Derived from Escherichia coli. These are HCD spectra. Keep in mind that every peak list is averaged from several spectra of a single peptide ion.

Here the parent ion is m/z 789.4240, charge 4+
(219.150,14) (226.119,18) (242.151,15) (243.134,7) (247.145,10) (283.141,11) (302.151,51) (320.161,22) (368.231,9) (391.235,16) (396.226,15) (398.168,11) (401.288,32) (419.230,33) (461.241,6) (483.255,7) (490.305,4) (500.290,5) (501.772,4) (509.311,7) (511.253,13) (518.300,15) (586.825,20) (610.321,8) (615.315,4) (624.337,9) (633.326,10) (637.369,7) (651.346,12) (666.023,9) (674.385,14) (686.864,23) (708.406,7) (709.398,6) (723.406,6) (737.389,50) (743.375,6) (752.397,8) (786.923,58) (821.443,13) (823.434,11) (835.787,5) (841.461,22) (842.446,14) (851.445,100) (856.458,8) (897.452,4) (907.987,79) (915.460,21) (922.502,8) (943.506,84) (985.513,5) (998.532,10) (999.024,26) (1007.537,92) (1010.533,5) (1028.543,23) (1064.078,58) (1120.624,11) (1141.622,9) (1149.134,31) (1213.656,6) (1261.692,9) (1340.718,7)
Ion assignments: y3 +LLR = 401.288 | y6 +ASD = 674.385 | y9^2+ +GRD = 501.772 | y11^2+ +GI = 586.825 | y12^2+ +E = 651.346 | y13^2+ +A = 686.864 | y14^2+ +T = 737.389 | y15^2+ +V = 786.923 | y16^2+ +E = 851.445 | y17^2+ +I = 907.987 | y18^2+ +A = 943.506 | y19^2+ +Q = 1007.537 | y20^2+ +I = 1064.078 | y21^2+ +I = 1120.624 | y22^2+ +G = 1149.134 | y24^2+ +PQ = 1261.692 | y24^3+ = 841.461 | b3 +ATF = 320.161 | b4 +V = 419.230 | b5 +V = 518.300 | b6 +D = 633.326 | b9 +PQG = 915.460 | b10 +I = 1028.543 | b11 +I = 1141.622 | b13 +QA = 1340.718 | y9-17 = 985.513 | y16-18^2+ = 842.446 | y19-18^2+ = 998.532 | y19-17^2+ = 999.024 | b3-18 = 302.151 | b5-18 = 500.290 | b6-18 = 615.315 | b9-18 = 897.452 | b10-18 = 1010.533 | a4 = 391.235 | a5 = 490.305 | int(FV-28) = 219.150 | int(PQ) = 226.119 | int(IQ) = 242.151 | int(IE) = 243.134 | int(FV) = 247.145 | int(PQG) = 283.141 | int(PQGI) = 396.226 | int(DPQG) = 398.168 | int(FVVD) = 461.241 | int(PQGII) = 509.311 | int(PQGIIQ) = 637.369
Shortlist:
1) ATFVVDPQGIIQAIEVTAEGIGRDASDLLR (99%)
Modifications: none; Chemical formula: C138H228N38O46; Calculated monoisotopic mass: 3153.6670 Da; Intensity explained: 89%; Backbone bonds with an ion: 19 of 29; Taxon: Escherichia coli; Residues whose order the peaks leave open: A1-F3, P7-Q8, G20-I21, G22-D24, A25-D27, L28-R30